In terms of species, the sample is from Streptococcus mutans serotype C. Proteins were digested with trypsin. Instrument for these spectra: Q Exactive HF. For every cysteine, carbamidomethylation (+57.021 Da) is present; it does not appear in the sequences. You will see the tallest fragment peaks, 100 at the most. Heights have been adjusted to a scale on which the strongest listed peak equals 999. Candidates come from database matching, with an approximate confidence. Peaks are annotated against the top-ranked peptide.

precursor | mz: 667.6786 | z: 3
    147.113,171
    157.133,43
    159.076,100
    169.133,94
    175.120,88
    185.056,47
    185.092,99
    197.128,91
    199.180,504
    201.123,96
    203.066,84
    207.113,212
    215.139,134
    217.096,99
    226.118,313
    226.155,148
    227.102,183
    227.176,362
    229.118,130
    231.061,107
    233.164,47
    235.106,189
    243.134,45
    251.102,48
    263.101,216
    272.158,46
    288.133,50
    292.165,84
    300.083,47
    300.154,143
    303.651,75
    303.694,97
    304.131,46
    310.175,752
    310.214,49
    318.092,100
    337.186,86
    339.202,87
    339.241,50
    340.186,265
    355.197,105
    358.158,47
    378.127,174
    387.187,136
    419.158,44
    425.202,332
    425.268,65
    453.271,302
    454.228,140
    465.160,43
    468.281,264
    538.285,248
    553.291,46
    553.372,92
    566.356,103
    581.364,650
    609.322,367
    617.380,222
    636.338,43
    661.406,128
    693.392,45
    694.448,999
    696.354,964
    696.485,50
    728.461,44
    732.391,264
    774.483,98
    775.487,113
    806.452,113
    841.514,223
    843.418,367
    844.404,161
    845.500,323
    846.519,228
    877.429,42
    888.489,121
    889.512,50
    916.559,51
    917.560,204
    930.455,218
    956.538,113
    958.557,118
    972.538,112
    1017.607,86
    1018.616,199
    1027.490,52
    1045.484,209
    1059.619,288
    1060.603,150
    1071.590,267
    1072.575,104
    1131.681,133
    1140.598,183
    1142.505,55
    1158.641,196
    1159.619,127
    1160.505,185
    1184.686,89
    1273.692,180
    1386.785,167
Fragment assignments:
694.448,b6
696.354,y6
310.175,y2
581.364,b5
199.180,IL-28 internal
609.322,y5
843.418,y7
227.176,IL internal
425.202,y3
453.271,PEIL internal
340.186,PEI internal
468.281,b4
538.285,y4
841.514,b7
930.455,y8
263.101,FD internal
207.113,SF-28 internal
1045.484,y9
235.106,SF internal
1160.505,y10
227.102,PE internal
1140.598,b10-18
378.127,FDD internal
147.113,y1
226.155,b2
300.154,ALD internal
387.187,SALD internal
215.139,EI-28 internal
229.118,LD internal
956.538,b8
231.061,DD internal
355.197,b3
566.356,PEILI internal
159.076,SA internal
318.092,DDS internal
217.096,SF-18 internal
201.123,LD-28 internal
553.372,a5
337.186,b3-18
292.165,y2-18
203.066,DS internal
1142.505,y10-18
300.083,DDS-18 internal
185.056,DS-18 internal
272.158,SAL internal
243.134,EI internal
465.160,FDDS internal
Possible sequences:
1. KPEILIFDDSFSALDYK (99%)
Mods: none
Formula: C94H141N19O29
Calculated mass: 2000.0143 Da
Precursor error: -0.1 ppm
Intensity explained: 63%
From protein: ABC transporter ATP-binding protein (IGS65_003585, A0AAX1K4C0)
Observed mass: 2000.014 Da
Order taken from the database: K1-P2